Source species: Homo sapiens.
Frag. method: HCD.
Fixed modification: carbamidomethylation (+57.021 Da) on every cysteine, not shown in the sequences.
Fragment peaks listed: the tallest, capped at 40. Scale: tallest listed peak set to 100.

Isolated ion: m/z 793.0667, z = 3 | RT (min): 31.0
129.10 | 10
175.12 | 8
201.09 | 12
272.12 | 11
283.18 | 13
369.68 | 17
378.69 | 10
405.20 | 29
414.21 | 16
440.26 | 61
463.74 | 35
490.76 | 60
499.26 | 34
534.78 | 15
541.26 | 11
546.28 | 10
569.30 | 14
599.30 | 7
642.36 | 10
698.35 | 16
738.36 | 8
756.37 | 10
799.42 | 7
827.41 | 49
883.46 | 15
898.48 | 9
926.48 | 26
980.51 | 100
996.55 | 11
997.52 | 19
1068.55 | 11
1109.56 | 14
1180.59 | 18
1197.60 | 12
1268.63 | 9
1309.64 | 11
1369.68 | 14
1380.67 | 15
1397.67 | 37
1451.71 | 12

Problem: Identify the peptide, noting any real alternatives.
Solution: RAAAGGQGSAVAAEAEPGKEEPPAR, secure

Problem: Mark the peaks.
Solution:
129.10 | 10 [?]
175.12 | 8 [y(1)]
201.09 | 12 [int. AE]
272.12 | 11 [int. AAE]
283.18 | 13 [int. PGK]
369.68 | 17 [b(9)-H2O 2+]
378.69 | 10 [b(9) 2+]
405.20 | 29 [b(10)-H2O 2+]
414.21 | 16 [b(10) 2+]
440.26 | 61 [y(4)]
463.74 | 35 [b(11) 2+]
490.76 | 60 [y(9) 2+]
499.26 | 34 [b(12) 2+]
534.78 | 15 [b(13) 2+]
541.26 | 11 [int. PGKEE]
546.28 | 10 [y(10)-H2O 2+]
569.30 | 14 [y(5)]
599.30 | 7 [b(14) 2+]
642.36 | 10 [?]
698.35 | 16 [y(6)]
738.36 | 8 [b(9)-H2O]
756.37 | 10 [b(9)]
799.42 | 7 [a(10)]
827.41 | 49 [b(10)]
883.46 | 15 [y(8)]
898.48 | 9 [a(11)]
926.48 | 26 [b(11)]
980.51 | 100 [y(9)]
996.55 | 11 [?]
997.52 | 19 [b(12)]
1068.55 | 11 [b(13)]
1109.56 | 14 [y(10)]
1180.59 | 18 [y(11)]
1197.60 | 12 [b(14)]
1268.63 | 9 [b(15)]
1309.64 | 11 [y(12)]
1369.68 | 14 [a(16)]
1380.67 | 15 [y(13)]
1397.67 | 37 [b(16)]
1451.71 | 12 [y(14)]